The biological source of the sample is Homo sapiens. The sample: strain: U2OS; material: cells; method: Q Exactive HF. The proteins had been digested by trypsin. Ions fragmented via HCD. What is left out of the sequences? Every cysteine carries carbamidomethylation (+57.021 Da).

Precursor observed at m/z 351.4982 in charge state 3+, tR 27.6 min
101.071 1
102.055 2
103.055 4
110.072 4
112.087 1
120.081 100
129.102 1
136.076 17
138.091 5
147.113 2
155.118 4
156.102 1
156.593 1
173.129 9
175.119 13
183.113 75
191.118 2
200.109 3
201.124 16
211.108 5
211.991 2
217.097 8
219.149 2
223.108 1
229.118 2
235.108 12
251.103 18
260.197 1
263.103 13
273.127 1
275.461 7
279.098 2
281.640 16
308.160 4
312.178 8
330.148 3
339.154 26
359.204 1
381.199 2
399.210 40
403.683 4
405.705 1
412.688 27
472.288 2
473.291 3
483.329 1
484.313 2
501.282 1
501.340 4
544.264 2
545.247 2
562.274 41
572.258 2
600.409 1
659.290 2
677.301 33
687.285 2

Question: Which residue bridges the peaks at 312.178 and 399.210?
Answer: The match is serine (S): gap 87.032, residue mass 87.032.

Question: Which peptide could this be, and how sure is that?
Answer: EVFDYSHR
Estimated confidence: secure, 99%

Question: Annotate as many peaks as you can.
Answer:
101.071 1 n/a
102.055 2 a1
103.055 4 n/a
110.072 4 imm(H)
112.087 1 imm(R-NH3)
120.081 100 imm(F)
129.102 1 n/a
136.076 17 imm(Y)
138.091 5 n/a
147.113 2 n/a
155.118 4 n/a
156.102 1 n/a
156.593 1 y2^2
173.129 9 n/a
175.119 13 y1
183.113 75 n/a
191.118 2 n/a
200.109 3 y3^2
201.124 16 a2
211.108 5 b2-H2O
211.991 2 n/a
217.097 8 n/a
219.149 2 n/a
223.108 1 internal YS-CO
229.118 2 b2
235.108 12 internal FD-CO
251.103 18 internal YS
260.197 1 n/a
263.103 13 internal FD
273.127 1 y4-NH3^2
275.461 7 y6^3
279.098 2 internal DY
281.640 16 y4^2
308.160 4 n/a
312.178 8 y2
330.148 3 y5-H2O^2
339.154 26 y5^2
359.204 1 n/a
381.199 2 y3-H2O
399.210 40 y3
403.683 4 y6-H2O^2
405.705 1 n/a
412.688 27 y6^2
472.288 2 n/a
473.291 3 n/a
483.329 1 n/a
484.313 2 n/a
501.282 1 n/a
501.340 4 n/a
544.264 2 y4-H2O
545.247 2 y4-NH3
562.274 41 y4
572.258 2 n/a
600.409 1 n/a
659.290 2 y5-H2O
677.301 33 y5
687.285 2 n/a